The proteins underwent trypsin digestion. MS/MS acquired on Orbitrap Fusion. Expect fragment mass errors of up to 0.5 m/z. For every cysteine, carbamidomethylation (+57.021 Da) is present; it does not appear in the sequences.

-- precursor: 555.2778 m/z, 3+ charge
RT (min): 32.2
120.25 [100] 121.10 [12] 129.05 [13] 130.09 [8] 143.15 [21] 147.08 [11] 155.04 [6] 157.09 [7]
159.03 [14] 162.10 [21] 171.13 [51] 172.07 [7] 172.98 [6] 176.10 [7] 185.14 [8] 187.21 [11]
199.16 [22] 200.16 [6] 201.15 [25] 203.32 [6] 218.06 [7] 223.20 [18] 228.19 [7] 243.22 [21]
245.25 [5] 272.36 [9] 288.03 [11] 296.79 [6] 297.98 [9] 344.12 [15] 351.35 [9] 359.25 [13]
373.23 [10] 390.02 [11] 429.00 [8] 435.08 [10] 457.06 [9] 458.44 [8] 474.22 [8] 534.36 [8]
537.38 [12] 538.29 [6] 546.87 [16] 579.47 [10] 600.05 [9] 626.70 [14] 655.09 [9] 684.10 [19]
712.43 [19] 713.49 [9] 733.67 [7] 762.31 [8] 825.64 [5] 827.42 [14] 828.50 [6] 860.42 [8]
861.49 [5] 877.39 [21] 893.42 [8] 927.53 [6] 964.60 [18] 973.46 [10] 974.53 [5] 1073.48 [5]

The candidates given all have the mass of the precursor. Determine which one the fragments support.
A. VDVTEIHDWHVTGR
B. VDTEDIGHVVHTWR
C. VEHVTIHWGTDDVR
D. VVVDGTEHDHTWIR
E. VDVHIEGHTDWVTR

The answer is D.

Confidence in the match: 0.99
Interpreted peaks: 171.13 a2, 199.16 b2, 712.43 y5, 684.10 y11++, 964.60 y7, 626.70 y10++, 159.03 imm(W), 827.42 y6, 713.49 y5 isotope, 157.09 y1-H2O, 828.50 y6 isotope